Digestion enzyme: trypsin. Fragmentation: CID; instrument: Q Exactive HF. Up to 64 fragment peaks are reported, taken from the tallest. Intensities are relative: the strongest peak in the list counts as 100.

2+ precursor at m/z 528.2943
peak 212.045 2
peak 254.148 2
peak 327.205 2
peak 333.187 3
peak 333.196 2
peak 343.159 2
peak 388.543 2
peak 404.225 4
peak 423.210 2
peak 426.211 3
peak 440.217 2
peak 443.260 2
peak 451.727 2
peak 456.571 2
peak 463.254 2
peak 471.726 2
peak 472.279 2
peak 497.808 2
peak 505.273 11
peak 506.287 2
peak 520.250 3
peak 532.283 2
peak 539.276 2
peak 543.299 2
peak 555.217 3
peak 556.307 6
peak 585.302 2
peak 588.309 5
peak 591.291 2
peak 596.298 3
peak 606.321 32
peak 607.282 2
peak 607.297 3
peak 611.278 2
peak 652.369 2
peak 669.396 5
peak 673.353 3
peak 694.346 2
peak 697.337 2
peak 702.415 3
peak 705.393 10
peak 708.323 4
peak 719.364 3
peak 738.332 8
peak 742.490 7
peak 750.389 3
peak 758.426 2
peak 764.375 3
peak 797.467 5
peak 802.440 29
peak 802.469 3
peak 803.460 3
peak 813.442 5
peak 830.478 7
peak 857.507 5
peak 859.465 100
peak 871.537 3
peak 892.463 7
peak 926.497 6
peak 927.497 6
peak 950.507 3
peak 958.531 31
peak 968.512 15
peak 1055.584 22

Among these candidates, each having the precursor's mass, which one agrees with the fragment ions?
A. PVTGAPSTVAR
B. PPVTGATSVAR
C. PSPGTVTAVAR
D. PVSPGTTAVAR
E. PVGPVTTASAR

E, peptide PVGPVTTASAR.

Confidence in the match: 99%
What each peak is: 859.465 -> y9 | 606.321 -> y6 | 958.531 -> y10 | 802.440 -> y8 | 1055.584 -> precursor | 505.273 -> y5 | 705.393 -> y7 | 588.309 -> y6-H2O | 404.225 -> y4 | 333.187 -> y3 | 652.369 -> b7 | 254.148 -> b3 | 333.196 -> b4-H2O